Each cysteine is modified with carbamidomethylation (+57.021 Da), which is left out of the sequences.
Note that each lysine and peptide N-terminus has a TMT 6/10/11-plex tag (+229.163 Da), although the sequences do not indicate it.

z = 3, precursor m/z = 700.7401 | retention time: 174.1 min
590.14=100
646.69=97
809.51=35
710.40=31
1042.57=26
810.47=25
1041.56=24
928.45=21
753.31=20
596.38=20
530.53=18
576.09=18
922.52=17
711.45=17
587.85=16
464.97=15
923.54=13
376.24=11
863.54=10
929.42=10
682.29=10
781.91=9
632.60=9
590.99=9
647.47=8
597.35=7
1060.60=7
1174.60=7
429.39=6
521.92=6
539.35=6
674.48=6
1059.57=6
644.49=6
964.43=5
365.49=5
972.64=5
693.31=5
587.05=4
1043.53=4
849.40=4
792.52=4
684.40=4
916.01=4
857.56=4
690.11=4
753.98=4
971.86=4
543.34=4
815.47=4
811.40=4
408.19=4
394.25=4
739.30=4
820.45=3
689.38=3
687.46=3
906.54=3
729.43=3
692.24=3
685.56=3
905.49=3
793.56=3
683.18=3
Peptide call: EIAWQALHLVNGYK
Match probability: 99%
Modifications: only the fixed ones | Formula: C93[13C]8H156N22[15N]2O24 | Theoretical neutral mass: 2099.1933 Da | Intensity explained: 70% | Cleavages seen: 11 of 13 | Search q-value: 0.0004 | From protein: RNA-binding protein 41 (RBM41, Q96IZ5) | Residues: 361-374 | Precursor neutral mass: 2099.198 Da | Order not shown by the fragments: E1-A3
What each peak is:
376.24 y1
464.97 b6^2
530.53 y7^2
539.35 y2
543.34 b3
587.05 y8^2
590.14 b8^2
596.38 y3
597.35 y3 M+1
646.69 b9^2
693.31 y4-NH3
710.40 y4
711.45 y4 M+1
729.43 b4
753.31 b11^2
781.91 b12^2
809.51 y5
857.56 b5
905.49 y6-NH3
922.52 y6
923.54 y6 M+1
928.45 b6
929.42 b6 M+1
1041.56 b7
1042.57 y7-NH3
1043.53 y7-NH3 M+1
1059.57 y7

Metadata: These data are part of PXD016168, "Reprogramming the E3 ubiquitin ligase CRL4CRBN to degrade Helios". Sample source (organism): Homo sapiens. Sample details: run type: fraction series; strain: Jurkat; material: cells; health: T-cell acute lymphoblastic leukemia cell line; time: 4 hours; tmt channels: vehicle (DMSO) x3, ALV1 1 µM, ALV2 1 µM; fraction: 2. The proteins had been digested by trypsin. The fragmentation method was CID, and the measurements were made on Orbitrap Fusion Lumos. MS2 resolution: low (0.5 m/z tolerance).